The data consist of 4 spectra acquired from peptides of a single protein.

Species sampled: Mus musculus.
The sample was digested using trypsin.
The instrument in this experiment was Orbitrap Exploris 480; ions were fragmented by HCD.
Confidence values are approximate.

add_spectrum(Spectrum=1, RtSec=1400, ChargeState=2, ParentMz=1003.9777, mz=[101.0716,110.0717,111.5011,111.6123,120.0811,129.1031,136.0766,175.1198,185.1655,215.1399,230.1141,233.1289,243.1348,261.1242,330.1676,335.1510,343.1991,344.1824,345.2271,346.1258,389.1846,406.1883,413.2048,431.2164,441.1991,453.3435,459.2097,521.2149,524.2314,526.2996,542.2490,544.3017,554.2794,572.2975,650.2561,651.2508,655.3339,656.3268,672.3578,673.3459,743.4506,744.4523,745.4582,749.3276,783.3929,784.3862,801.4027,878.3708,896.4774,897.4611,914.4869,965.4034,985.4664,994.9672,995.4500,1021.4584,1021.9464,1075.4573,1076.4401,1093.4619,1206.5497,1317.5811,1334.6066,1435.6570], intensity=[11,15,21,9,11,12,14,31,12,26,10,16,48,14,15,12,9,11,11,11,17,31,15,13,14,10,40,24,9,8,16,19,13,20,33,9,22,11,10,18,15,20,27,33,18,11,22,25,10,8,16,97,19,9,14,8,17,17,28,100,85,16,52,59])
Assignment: LETDLTQLQSEVEDAC(cam)R
Certainty: 0.99
Peaks accounted for: y9 at 1093.46 | y8 at 965.40 | y10 at 1206.55 | y12 at 1435.66 | y11 at 1334.61 | b2 at 243.13 | b4 at 459.21 | y6 at 749.33 | y5 at 650.26 | y1 at 175.12 | y3 at 406.19 | y9-17 at 1076.44 | a2 at 215.14 | y7 at 878.37 | y4 at 521.21 | b7 at 801.40 | b6-18 at 655.33 | b5 at 572.30 | a5 at 544.30 | b7-18 at 783.39 | b6 at 673.35 | y9-18 at 1075.46 | y11-17 at 1317.58 | b8 at 914.49 | int(TDL) at 330.17 | b4-18 at 441.20 | b5-18 at 554.28 | a4 at 431.22 | y2 at 335.15 | Q immonium at 101.07 | int(ETD) at 346.13 | b3 at 344.18 | int(TQ) at 230.11 | b8-18 at 896.48 | int(LTQ) at 343.20 | precursor-18^2 at 994.97 | b8-17 at 897.46

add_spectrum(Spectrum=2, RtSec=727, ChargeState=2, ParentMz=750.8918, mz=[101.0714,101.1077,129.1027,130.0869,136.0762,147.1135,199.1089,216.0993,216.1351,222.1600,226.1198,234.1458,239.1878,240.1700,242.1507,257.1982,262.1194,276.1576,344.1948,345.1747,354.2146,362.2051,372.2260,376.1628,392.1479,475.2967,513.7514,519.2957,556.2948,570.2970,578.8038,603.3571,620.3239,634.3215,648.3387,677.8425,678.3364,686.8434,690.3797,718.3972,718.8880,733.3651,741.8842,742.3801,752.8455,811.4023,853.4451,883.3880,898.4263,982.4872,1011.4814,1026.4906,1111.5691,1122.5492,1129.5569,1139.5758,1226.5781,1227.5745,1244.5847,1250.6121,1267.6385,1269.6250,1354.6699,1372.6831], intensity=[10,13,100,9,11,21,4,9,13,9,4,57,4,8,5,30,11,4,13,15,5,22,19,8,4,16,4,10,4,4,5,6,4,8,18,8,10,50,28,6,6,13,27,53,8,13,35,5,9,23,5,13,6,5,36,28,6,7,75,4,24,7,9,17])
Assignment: KKDFEYSQLQSK
Certainty: 0.99
Peaks accounted for: y1-18 at 129.10 | y10 at 1244.58 | y2 at 234.15 | precursor-17^2 at 742.38 | y11^2 at 686.84 | y9 at 1129.56 | y7 at 853.45 | b2 at 257.20 | y6 at 690.38 | b9 at 1139.58 | precursor-18^2 at 741.88 | b10 at 1267.64 | y8 at 982.49 | y3 at 362.21 | y1 at 147.11 | b3 at 372.23 | b5 at 648.34 | y11 at 1372.68 | y3-17 at 345.17 | y2-18 at 216.14 | b6 at 811.40 | b8 at 1026.49 | y3-18 at 344.19 | a1 at 101.11 | Y immonium at 136.08 | Q immonium at 101.07 | b4 at 519.30 | y11-17^2 at 678.34 | b7 at 898.43 | b11 at 1354.67 | int(SQ) at 216.10 | y1-17 at 130.09 | b10^2 at 634.32 | b11^2 at 677.84 | b2-17 at 240.17 | y10-18 iso1 at 1227.57 | y10-18 at 1226.58 | int(QL) at 242.15 | b3-18 at 354.21 | b9-17 at 1122.55 | b9^2 at 570.30 | int(DFE) at 392.15 | b10-17 at 1250.61 | b2-18 at 239.19 | b8^2 at 513.75

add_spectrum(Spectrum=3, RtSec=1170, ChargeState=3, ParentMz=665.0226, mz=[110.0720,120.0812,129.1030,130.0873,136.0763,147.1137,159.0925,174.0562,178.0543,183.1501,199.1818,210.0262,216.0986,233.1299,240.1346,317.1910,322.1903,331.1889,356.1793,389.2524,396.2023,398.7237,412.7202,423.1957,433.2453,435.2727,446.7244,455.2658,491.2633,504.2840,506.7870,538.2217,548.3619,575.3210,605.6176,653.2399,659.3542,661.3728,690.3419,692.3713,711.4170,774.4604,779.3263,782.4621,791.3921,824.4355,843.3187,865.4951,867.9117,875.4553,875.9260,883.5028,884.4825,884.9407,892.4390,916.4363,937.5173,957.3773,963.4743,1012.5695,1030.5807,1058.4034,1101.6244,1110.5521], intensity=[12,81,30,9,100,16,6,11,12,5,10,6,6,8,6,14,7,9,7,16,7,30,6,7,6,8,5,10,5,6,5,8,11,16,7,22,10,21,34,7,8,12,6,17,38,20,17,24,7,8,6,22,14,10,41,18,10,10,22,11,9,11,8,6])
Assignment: LLAHLYATFATTDADGGKK
Certainty: 0.99
Peaks accounted for: Y immonium at 136.08 | F immonium at 120.08 | y9 at 892.44 | y8 at 791.39 | y7 at 690.34 | y1-18 at 129.10 | b8-18 at 865.50 | b8 at 883.50 | y10 at 963.47 | b7 at 782.46 | y4 at 389.25 | y1 at 147.11 | y6 at 575.32 | H immonium at 110.07 | b5 at 548.36 | b9-18 at 1012.57 | a2 at 199.18 | precursor-17^3 at 659.35 | y1-17 at 130.09 | b9 at 1030.58 | b10 at 1101.62 | b4 at 435.27 | b6 at 711.42 | y8^2 at 396.20 | int(LAH) at 322.19 | b8-18^2 at 433.25 | y5 at 504.28 | y11 at 1110.55 | b9-18^2 at 506.79 | y9^2 at 446.72

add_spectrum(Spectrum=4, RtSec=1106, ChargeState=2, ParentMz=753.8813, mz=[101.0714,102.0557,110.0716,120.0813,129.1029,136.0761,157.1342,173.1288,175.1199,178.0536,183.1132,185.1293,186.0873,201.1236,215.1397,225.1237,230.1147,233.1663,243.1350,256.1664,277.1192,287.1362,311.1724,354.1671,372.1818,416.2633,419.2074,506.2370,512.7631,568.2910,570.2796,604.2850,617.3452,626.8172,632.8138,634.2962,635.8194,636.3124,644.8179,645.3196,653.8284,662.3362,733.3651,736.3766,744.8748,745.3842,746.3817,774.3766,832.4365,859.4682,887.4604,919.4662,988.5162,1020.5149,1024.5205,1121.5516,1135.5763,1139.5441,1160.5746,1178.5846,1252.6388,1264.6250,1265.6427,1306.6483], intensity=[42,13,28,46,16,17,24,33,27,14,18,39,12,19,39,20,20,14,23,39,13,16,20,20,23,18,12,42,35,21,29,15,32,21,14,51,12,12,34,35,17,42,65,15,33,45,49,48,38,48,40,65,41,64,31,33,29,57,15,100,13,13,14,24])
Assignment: ELEFELEGEQKR
Certainty: 0.99
Peaks accounted for: y6 at 746.38 | y7 at 859.47 | F immonium at 120.08 | Q immonium at 101.07 | y8 at 988.52 | a2 at 215.14 | precursor-18^2 at 744.87 | y5 at 617.35 | y9 at 1135.58 | y1 at 175.12 | b3 at 372.18 | b2 at 243.14 | y9^2 at 568.29 | b3-18 at 354.17 | b2-18 at 225.12 | y10^2 at 632.81 | a1 at 102.06 | y10 at 1264.63

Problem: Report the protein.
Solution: Myosin-3 (Myh3, P13541).